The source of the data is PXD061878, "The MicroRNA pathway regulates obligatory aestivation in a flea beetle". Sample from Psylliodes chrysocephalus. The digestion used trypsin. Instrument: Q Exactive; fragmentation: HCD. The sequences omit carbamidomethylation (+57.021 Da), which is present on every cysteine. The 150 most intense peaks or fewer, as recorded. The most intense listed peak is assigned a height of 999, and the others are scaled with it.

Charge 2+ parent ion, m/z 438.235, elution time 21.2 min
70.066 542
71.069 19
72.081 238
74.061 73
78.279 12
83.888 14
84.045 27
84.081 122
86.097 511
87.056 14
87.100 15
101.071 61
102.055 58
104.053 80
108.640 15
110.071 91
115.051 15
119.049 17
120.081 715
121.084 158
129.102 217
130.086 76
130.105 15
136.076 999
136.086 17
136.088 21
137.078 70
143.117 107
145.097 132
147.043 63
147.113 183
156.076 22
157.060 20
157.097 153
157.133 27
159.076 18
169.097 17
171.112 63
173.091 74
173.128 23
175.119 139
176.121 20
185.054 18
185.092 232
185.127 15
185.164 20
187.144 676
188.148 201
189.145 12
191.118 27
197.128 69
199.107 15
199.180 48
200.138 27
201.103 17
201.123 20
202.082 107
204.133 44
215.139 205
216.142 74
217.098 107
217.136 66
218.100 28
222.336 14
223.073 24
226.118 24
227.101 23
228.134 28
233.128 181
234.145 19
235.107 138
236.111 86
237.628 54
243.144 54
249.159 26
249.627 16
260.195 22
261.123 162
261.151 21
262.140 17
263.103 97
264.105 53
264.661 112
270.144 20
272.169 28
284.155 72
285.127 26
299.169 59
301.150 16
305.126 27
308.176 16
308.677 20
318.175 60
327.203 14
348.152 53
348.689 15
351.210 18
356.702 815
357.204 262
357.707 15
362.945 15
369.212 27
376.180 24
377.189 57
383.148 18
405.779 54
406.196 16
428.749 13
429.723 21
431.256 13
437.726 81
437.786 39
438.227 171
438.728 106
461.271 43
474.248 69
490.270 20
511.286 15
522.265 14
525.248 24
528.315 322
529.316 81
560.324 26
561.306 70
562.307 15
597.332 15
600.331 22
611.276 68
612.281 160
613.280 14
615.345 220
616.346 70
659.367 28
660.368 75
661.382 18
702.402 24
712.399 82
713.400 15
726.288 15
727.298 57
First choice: YPSPLNGK
Estimated confidence: 0.99
Formula: C40H62N10O12; Bonds covered: 7 of 7; Organism: Psylliodes chrysocephalus; Observed mass: 874.455 Da; Residues whose order the peaks leave open: none
Fragment matches: y1 at 147.113, y2 at 204.133, y3 at 318.175, y4 at 431.256, y5 at 528.315, y5++ at 264.661, y6 at 615.345, y6++ at 308.176, y7 at 712.399, y7++ at 356.702, b2 at 261.123, b3 at 348.152, y1-H2O at 129.102, y1-NH3 at 130.086, y3-NH3 at 301.150, y5-NH3 at 511.286, y6-H2O at 597.332, y6-H2O++ at 299.169, a2 at 233.128, precursor-NH3++ at 429.723, int PS-CO at 157.097, int PS at 185.092, int LN-CO at 200.138, int LN at 228.134, immonium P at 70.066, immonium K-NH3 at 84.081, immonium L/I at 86.097, immonium N at 87.056, immonium Y at 136.076, immonium P 13C at 71.069, immonium L/I 13C at 87.100, y1-H2O 13C at 130.105, immonium Y 13C at 137.078, y7++ 13C at 357.204, y7++ 13C2 at 357.707, y5 13C at 529.316, y6 13C at 616.346, y7 13C at 713.400